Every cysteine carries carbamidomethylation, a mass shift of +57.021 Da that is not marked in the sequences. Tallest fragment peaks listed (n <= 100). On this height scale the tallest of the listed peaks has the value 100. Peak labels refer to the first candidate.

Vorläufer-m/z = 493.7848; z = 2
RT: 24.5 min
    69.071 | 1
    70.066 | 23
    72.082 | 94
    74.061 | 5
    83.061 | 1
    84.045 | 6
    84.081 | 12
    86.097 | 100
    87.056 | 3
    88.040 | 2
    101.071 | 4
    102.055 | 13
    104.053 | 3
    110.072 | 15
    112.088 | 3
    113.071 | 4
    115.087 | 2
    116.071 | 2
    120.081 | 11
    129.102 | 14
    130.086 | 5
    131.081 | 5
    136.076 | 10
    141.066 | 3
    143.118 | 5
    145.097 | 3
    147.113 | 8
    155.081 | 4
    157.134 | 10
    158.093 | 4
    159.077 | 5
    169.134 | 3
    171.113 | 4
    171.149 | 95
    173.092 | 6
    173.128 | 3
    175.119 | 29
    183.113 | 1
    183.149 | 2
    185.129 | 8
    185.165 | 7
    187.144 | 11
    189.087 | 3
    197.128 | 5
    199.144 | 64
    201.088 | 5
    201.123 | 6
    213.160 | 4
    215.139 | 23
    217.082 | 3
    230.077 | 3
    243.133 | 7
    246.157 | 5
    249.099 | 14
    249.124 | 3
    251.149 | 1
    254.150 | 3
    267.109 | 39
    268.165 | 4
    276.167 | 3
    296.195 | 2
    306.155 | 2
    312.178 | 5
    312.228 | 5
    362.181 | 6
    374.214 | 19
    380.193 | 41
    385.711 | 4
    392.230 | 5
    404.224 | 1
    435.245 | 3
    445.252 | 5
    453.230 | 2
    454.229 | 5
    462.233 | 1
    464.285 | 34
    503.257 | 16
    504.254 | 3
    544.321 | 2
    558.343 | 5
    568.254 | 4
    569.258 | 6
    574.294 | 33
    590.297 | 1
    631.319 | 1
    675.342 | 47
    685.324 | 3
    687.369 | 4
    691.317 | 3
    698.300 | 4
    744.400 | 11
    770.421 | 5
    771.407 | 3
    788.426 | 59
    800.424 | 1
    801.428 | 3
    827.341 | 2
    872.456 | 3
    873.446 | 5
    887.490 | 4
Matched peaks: 72.082 is imm. V; 74.061 is imm. T; 84.045 is imm. E-18; 86.097 is imm. L/I; 102.055 is imm. E; 112.088 is imm. R-17; 145.097 is int(TA-28); 155.081 is int(TA-18); 158.093 is y1-17; 171.149 is a2; 173.092 is int(TA); 175.119 is y1; 185.165 is int(VL-28); 187.144 is int(LT-28); 197.128 is int(LT-18); 199.144 is b2; 201.088 is int(AE); 213.160 is int(VL); 215.139 is int(LT); 246.157 is y2; 312.228 is b3; 374.214 is y4; 385.711 is y8-18^2; 435.245 is y9-18^2; 503.257 is y5; 574.294 is y6; 675.342 is y7; 770.421 is y8-18; 788.426 is y8; 887.490 is y9
Likeliest peptide: VVLTAEGAAR
P(correct): 99%
Mods: none
Formula: C42H75N13O14
Mass error: -0.6 ppm
Matched intensity: 61%
Cleavages seen: 8 of 9
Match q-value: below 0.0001
Species: Myxococcus xanthus
Observed mass: 985.555 Da
Residues the ladder does not order: G7-A8

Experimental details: The sample comes from Myxococcus xanthus DK 1622. Conditions of this sample: strain: DK1622 derivative. Digest: trypsin. Spectra from Q Exactive.